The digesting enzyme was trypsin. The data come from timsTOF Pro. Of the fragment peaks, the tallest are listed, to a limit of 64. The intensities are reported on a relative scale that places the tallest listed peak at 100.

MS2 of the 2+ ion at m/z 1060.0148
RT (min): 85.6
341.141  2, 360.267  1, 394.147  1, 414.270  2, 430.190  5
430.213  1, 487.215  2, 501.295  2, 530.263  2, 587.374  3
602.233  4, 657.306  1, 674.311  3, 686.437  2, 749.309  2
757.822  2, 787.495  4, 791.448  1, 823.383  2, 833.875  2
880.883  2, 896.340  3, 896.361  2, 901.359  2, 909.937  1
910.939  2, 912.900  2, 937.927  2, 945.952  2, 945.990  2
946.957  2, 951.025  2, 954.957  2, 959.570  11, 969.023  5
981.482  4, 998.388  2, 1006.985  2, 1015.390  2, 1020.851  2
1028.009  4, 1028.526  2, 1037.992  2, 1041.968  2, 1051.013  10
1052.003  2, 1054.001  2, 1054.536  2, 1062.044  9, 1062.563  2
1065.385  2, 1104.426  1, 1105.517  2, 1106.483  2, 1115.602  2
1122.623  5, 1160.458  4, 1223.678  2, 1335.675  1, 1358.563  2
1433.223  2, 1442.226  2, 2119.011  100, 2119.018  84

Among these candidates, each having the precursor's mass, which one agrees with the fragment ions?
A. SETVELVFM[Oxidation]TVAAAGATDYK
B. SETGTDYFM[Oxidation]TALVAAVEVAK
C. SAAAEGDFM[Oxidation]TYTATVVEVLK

C, which is SAAAEGDFM[Oxidation]TYTATVVEVLK. Matched b and y fragment ions: 0 for A, 1 for B and 13 for C.

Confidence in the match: secure
Fragment annotation:
mz,ion
587.374,y5
686.437,y6
787.495,y7
959.570,y9
1122.623,y10
1223.678,y11
909.937,y16++
430.190,b5
487.215,b6
602.233,b7
749.309,b8
896.340,b9
1160.458,b11
1028.009,prec-CH4SO++
1051.013,prec-H2O++
2119.011,prec